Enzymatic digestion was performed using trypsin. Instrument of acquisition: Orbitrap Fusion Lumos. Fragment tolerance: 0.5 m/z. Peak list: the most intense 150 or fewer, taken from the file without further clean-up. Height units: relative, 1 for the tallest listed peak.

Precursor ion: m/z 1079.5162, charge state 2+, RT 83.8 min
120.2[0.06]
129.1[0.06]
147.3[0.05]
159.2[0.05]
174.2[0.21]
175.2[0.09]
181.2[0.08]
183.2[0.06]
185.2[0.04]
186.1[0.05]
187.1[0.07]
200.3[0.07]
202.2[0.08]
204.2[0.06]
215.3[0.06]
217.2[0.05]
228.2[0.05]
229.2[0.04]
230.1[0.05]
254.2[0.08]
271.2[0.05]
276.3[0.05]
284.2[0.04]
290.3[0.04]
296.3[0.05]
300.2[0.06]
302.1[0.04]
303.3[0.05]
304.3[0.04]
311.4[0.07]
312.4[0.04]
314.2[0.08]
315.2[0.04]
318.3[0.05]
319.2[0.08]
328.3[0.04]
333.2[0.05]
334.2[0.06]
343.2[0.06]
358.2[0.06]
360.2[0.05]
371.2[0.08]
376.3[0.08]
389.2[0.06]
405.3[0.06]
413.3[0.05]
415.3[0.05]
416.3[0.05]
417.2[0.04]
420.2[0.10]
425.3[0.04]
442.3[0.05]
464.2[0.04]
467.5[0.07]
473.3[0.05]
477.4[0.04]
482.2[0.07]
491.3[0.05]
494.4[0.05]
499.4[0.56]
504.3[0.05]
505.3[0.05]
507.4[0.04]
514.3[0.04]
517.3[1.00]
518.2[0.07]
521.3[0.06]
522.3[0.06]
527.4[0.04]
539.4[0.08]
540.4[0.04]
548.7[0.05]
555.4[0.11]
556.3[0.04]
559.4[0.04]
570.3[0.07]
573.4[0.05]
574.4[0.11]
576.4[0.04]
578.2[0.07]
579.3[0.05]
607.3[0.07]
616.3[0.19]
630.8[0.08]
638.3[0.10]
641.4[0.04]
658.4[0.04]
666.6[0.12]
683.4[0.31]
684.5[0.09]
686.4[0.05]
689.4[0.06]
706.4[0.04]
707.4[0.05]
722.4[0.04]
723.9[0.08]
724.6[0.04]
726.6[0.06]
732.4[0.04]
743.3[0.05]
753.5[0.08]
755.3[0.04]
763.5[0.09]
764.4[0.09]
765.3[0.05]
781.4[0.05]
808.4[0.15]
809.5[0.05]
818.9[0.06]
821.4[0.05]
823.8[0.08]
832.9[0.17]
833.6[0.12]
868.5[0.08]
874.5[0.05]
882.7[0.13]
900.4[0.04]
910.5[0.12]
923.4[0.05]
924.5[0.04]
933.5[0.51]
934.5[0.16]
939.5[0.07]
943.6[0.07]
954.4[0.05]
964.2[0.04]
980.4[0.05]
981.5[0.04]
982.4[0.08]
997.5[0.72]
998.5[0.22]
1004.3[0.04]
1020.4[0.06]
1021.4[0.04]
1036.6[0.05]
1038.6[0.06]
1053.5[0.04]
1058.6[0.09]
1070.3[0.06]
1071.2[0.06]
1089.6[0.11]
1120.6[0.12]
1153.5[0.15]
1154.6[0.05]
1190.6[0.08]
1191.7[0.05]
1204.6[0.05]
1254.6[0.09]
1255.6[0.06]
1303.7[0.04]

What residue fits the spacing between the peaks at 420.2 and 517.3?
Observed 97.1, residue mass 97.1, matched to proline (P).

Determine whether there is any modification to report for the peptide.
Modifications to report: none.

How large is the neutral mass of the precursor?
2157.018 Da [(m/z − 1.00728) × 2].

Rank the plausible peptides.
QAAGNGGFGYDPIFFVPSEGK 99%

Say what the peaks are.
204.2  y2
333.2  y3
420.2  y4
517.3  y5
616.3  y6
763.5  y7
910.5  y8
1120.6  y10
271.2  b3
328.3  b4
442.3  b5
499.4  b6
923.4  b10
129.1  y1-H2O
186.1  y2-H2O
187.1  y2-NH3
254.2  b3-NH3
425.3  b5-NH3
482.2  b6-NH3
539.4  b7-NH3
686.4  b8-NH3
743.3  b9-NH3
1020.4  b11-H2O
300.2  a4
732.4  a9
120.2  imm F
518.2  y5 13C